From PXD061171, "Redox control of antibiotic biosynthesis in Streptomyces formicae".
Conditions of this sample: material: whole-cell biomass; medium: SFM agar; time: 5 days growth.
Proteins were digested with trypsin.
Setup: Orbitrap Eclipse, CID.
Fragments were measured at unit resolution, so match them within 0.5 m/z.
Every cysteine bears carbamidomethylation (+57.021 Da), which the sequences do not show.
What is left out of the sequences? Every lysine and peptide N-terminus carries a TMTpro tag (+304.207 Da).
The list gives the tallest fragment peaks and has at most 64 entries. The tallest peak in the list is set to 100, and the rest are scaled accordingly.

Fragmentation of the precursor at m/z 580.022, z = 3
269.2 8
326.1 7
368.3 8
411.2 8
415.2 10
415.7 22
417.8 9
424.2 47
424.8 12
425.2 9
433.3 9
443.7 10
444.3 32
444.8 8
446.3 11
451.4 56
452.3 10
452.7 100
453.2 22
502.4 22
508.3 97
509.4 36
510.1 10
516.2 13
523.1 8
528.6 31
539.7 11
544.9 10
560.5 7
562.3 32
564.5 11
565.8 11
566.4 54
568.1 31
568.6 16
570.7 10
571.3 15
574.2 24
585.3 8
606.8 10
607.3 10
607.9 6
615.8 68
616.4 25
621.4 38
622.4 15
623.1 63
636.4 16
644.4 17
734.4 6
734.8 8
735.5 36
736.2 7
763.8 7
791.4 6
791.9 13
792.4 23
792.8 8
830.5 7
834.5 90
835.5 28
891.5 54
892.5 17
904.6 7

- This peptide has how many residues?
  Peptide length = 12 residues.

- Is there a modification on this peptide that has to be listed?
  No reportable modification.

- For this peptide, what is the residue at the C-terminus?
  K, that is, lysine.

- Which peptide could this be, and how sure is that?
  #1 FIGLVGPNGAGK, very high, 99%

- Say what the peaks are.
  b4++ (368.3), a1 or y6++ (424.2), y1-H2O (433.3), b6++ (446.3), y1 (451.4), y7++ (452.7), y8++ (502.4), y2 (508.3), y2 isotope (509.4), p-H2O+++ (574.2), b10++ (615.8), y4 (636.4), b11++ or y11++ (644.4), b4 (735.5), y6-NH3 (830.5), b5 (834.5), b5 isotope (835.5), b6 (891.5), b6 isotope (892.5), y7 (904.6)